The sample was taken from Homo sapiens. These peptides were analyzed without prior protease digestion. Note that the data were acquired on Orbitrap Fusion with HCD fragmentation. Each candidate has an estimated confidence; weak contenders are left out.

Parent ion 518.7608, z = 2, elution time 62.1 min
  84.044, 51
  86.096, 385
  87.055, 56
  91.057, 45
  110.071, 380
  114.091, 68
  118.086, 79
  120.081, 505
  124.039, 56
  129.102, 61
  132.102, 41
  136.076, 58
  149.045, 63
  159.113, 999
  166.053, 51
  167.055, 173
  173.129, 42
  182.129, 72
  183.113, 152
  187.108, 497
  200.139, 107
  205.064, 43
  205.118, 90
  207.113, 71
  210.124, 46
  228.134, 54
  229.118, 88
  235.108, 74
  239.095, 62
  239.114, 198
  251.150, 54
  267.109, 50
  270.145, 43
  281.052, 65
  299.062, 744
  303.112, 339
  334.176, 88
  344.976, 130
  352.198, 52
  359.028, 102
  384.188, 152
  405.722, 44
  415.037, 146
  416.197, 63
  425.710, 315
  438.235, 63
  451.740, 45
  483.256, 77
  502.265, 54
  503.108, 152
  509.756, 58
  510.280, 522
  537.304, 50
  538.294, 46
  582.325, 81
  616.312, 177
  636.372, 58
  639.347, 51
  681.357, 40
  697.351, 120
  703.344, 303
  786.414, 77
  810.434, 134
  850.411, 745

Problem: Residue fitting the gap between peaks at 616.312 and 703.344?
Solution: The difference is 87.032, which corresponds to serine (S), residue mass 87.032.

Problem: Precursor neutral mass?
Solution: 1035.507 Da. Working: subtract the proton mass 1.00728 from the m/z, then multiply by 2.

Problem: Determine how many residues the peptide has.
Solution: It has 9 residues.

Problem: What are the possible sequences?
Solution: SVFSVTIHM[Oxidation] (confidence 0.99)

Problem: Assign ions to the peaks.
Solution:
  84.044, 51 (?)
  86.096, 385 (Imm-L/I)
  87.055, 56 (?)
  91.057, 45 (?)
  110.071, 380 (Imm-H)
  114.091, 68 (?)
  118.086, 79 (?)
  120.081, 505 (Imm-F)
  124.039, 56 (?)
  129.102, 61 (?)
  132.102, 41 (?)
  136.076, 58 (?)
  149.045, 63 (?)
  159.113, 999 (a2)
  166.053, 51 (y1)
  167.055, 173 (?)
  173.129, 42 (?)
  182.129, 72 (?)
  183.113, 152 (?)
  187.108, 497 (b2)
  200.139, 107 (?)
  205.064, 43 (?)
  205.118, 90 (?)
  207.113, 71 (int. FS-CO)
  210.124, 46 (?)
  228.134, 54 (?)
  229.118, 88 (?)
  235.108, 74 (int. FS)
  239.095, 62 (?)
  239.114, 198 (y2-CH4SO)
  251.150, 54 (int. IH)
  267.109, 50 (?)
  270.145, 43 (?)
  281.052, 65 (?)
  299.062, 744 (?)
  303.112, 339 (y2)
  334.176, 88 (b3)
  344.976, 130 (?)
  352.198, 52 (y3-CH4SO)
  359.028, 102 (?)
  384.188, 152 (?)
  405.722, 44 (?)
  415.037, 146 (?)
  416.197, 63 (y3)
  425.710, 315 (y7²⁺)
  438.235, 63 (?)
  451.740, 45 (?)
  483.256, 77 (?)
  502.265, 54 (b5-H2O)
  503.108, 152 (?)
  509.756, 58 (precursor-H2O²⁺)
  510.280, 522 (?)
  537.304, 50 (?)
  538.294, 46 (?)
  582.325, 81 (?)
  616.312, 177 (y5)
  636.372, 58 (?)
  639.347, 51 (y6-CH4SO)
  681.357, 40 (?)
  697.351, 120 (?)
  703.344, 303 (y6)
  786.414, 77 (y7-CH4SO)
  810.434, 134 (?)
  850.411, 745 (y7)
Looks chimeric with: QVLDVVHEV (2+, m/z 519.29): y1 118.086, b2 228.134, y3 384.188, y4 483.256, y5 582.325, y6 697.351, y7 810.434